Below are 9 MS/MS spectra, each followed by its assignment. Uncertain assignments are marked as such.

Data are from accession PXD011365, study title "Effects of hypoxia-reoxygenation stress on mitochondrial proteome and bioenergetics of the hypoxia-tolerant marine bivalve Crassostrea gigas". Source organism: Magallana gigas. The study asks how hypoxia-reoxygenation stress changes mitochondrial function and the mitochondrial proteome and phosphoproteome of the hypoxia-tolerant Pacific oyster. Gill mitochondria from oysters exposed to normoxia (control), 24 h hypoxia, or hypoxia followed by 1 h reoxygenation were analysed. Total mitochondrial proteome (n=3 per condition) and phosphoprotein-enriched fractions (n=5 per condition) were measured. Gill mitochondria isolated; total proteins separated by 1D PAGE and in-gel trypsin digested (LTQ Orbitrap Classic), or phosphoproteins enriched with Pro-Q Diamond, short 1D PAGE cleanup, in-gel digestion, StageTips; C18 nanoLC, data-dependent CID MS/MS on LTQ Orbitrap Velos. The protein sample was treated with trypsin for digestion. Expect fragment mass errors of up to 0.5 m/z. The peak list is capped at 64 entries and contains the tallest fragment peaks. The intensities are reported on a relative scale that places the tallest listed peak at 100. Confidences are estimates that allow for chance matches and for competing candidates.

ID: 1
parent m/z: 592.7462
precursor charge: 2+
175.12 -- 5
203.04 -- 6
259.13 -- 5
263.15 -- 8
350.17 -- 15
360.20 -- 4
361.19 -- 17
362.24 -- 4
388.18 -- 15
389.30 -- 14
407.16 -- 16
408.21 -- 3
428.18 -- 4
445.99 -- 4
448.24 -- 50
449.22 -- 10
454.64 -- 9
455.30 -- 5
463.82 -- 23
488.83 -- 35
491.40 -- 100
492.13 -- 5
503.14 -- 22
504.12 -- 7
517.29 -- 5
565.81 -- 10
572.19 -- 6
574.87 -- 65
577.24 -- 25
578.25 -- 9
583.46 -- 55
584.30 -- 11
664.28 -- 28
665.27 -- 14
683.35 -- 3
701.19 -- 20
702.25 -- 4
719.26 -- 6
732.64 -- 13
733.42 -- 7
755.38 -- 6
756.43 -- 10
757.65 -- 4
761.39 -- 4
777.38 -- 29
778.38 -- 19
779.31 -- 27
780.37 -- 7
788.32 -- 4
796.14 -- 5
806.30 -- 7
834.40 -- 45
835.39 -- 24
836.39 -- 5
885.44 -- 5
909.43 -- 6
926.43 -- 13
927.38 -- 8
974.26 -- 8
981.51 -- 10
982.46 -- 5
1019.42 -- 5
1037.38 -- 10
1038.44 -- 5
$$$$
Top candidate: unassigned

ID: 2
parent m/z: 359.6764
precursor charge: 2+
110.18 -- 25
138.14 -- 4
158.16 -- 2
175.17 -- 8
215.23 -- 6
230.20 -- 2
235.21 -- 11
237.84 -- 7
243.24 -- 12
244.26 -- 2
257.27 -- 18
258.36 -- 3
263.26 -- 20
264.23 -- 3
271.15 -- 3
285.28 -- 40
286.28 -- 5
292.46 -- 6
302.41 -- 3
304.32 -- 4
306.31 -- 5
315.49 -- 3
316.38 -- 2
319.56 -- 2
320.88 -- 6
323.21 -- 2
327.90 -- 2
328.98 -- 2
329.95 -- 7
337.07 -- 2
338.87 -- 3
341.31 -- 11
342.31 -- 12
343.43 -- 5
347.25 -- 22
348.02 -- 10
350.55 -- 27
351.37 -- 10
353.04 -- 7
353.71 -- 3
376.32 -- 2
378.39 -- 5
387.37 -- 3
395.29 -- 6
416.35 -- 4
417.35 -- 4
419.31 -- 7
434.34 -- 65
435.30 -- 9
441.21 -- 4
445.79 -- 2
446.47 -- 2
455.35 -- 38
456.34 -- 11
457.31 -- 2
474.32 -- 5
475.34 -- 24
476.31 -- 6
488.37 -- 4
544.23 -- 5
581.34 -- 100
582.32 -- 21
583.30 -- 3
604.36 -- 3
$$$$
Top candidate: no reliable match

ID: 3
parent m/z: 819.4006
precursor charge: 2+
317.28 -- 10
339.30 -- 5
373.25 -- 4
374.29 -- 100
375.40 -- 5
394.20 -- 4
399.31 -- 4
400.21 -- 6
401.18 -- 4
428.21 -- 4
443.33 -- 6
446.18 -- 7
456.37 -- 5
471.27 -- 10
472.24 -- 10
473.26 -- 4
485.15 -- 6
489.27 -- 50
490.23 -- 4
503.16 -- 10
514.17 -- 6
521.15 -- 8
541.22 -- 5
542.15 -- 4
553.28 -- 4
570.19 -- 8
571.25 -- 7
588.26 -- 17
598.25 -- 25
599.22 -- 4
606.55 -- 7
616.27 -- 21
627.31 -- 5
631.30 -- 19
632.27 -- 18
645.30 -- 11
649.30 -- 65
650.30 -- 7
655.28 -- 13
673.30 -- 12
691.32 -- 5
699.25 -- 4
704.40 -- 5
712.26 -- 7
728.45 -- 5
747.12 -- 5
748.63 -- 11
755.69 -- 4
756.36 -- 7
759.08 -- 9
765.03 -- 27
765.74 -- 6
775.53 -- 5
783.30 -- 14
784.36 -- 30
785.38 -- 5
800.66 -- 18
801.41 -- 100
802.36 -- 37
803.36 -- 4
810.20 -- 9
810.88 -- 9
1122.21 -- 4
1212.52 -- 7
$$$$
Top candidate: not identified

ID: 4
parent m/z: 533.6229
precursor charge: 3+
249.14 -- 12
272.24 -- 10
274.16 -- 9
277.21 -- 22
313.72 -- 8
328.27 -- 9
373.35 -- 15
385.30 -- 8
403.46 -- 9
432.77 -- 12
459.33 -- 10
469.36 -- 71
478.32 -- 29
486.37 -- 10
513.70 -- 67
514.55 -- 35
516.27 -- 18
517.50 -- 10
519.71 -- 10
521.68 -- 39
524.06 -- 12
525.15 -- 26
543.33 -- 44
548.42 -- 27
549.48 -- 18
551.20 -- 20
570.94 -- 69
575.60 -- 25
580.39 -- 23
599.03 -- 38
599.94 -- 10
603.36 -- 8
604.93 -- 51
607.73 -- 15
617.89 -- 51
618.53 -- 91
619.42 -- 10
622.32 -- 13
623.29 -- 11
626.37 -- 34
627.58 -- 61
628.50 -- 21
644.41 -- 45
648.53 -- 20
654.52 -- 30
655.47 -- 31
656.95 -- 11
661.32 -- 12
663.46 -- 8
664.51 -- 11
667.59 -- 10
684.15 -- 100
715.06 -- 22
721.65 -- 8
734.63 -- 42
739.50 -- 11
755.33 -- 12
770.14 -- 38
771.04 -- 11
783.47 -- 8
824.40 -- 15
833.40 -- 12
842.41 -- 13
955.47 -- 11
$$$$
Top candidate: unknown

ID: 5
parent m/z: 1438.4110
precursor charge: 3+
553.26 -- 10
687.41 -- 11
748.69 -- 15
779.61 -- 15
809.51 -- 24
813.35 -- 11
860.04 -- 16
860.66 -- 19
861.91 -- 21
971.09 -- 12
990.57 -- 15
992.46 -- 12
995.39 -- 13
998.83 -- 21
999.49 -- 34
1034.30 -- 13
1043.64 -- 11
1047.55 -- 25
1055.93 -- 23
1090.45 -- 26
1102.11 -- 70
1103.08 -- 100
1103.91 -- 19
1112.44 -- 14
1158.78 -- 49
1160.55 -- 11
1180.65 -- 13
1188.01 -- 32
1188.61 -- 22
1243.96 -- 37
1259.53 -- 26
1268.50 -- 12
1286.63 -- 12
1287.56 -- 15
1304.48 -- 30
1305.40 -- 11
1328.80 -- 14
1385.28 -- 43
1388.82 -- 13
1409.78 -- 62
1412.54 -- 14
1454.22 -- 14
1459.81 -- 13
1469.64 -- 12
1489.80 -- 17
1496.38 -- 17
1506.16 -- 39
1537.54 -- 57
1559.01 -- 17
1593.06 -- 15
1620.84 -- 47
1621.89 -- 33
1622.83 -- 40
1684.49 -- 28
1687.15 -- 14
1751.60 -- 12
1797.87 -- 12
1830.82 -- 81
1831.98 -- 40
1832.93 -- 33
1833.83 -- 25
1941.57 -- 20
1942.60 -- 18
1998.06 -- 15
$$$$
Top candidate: no peptide assigned

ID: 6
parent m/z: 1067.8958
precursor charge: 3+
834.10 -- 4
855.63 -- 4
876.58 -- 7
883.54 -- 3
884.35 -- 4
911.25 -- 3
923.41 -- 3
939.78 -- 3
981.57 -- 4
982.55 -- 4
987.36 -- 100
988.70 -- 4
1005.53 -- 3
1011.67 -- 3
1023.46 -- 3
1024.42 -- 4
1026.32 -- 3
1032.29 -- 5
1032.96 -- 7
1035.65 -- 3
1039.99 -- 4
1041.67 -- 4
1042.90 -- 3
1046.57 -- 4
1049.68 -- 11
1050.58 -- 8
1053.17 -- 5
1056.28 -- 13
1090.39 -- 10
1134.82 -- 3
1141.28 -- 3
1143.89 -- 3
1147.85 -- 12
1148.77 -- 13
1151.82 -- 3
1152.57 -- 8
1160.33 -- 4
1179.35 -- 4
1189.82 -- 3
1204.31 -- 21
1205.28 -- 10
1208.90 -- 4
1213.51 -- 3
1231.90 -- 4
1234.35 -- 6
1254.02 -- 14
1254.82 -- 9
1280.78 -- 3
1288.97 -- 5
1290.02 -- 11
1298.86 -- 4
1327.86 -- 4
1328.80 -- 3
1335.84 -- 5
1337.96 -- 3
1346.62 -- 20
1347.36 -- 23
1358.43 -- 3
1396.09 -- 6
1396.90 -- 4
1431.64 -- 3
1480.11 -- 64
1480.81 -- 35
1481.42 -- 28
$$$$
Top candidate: none found

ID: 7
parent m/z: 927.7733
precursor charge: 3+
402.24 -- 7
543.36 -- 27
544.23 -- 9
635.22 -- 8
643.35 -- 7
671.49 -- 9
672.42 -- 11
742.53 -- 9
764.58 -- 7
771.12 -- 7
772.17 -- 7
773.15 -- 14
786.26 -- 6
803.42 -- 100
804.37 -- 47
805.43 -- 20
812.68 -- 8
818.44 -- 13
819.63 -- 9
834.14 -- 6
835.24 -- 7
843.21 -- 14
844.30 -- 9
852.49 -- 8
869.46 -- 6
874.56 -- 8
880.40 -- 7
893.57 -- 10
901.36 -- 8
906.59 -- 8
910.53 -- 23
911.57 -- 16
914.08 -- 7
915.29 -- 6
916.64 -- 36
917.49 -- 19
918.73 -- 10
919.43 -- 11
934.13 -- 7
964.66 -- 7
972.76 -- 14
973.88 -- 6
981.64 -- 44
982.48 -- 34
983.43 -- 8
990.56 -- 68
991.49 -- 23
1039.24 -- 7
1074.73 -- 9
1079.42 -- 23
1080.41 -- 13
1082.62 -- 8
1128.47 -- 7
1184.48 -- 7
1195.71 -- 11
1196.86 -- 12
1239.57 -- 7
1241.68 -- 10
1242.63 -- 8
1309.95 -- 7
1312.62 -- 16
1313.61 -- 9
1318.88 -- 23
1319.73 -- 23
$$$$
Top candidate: no reliable match

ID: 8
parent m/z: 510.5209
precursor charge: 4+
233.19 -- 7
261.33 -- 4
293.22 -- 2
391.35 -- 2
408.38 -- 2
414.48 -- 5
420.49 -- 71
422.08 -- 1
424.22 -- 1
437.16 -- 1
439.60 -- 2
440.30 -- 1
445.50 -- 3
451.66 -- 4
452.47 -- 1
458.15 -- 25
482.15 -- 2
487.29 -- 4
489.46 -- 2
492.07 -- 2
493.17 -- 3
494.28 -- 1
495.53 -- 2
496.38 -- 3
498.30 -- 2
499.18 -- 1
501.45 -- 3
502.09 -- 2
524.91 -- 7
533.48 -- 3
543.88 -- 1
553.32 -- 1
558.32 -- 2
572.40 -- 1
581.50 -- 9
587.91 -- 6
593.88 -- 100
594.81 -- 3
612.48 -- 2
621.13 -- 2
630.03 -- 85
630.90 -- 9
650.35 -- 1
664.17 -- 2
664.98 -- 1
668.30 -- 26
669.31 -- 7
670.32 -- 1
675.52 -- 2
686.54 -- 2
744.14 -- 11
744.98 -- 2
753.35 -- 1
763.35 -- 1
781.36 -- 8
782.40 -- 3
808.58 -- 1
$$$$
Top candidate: unassigned

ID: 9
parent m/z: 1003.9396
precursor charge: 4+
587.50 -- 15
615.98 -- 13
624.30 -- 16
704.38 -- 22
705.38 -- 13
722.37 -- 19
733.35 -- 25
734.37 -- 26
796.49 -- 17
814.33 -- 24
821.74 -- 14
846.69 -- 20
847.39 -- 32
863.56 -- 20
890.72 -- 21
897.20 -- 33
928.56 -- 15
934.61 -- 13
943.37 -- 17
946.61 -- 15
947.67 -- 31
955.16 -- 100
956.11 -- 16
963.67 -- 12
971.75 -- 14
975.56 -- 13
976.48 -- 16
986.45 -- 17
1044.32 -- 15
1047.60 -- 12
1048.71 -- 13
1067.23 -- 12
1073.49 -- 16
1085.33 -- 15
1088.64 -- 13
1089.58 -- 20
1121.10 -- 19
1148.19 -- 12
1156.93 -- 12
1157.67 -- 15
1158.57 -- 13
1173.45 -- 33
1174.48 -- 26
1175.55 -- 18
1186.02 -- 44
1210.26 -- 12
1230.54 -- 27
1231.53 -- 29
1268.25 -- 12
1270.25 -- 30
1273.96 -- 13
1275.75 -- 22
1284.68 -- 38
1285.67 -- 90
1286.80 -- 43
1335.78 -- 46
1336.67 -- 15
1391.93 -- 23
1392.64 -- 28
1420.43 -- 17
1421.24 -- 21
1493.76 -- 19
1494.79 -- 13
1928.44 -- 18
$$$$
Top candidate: unidentified